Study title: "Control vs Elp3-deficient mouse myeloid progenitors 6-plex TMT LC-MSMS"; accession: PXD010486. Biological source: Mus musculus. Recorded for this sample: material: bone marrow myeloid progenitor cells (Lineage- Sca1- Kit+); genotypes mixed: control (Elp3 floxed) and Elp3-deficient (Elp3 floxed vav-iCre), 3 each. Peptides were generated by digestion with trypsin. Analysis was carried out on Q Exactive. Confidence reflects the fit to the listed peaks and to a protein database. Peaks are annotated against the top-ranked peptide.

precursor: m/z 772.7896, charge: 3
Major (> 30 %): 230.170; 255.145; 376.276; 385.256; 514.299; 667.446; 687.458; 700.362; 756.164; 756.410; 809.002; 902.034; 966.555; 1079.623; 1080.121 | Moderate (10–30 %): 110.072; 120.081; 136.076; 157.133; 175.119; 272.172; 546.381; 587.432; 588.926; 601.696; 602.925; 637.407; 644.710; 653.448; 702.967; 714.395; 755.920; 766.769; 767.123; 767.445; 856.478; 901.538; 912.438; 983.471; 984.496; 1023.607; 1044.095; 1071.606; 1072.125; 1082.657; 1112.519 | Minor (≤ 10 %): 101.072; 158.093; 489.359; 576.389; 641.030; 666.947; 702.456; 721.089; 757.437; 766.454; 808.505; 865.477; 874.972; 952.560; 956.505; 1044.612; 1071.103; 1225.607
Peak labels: y(1) at 175.119 | y(2) at 272.172 | y(3) at 385.256 | y(4) at 514.299 | y(6) at 700.362 | y(8) at 912.438 | y(9) at 983.471 | y(10) at 1112.519 | y(11) at 1225.607 | y(13)^2 at 865.477 | b(1) at 587.432 | b(3)^2 at 546.381 | b(4)^2 at 602.925 | b(5)^2 at 667.446 | b(6)^2 at 702.967 | b(8)^2 at 809.002 | b(10)^2 at 902.034 | b(11)^2 at 966.555 | y(1)-NH3 at 158.093 | y(2)-NH3 at 255.145 | precursor-NH3^3 at 767.123 | immonium F at 120.081 | cleaved tag at 230.170
Candidate: [+229.1629]-K[+229.1629]FK[+229.1629]LEAPDADELPR
Confidence: 99%
Mods: a TMT 6/10/11-plex tag on the N-terminus, a TMT 6/10/11-plex tag on K1 and a TMT 6/10/11-plex tag on K3
Monoisotopic mass: 2315.3458 Da
Share of listed intensity explained: 53%
From protein: Aconitate hydratase, mitochondrial (Aco2, Q99KI0)
Organism: Mus musculus
Observed mass: 2315.347 Da
Order not fixed by the main ion series: F2-K3, P7-D8, A9-D10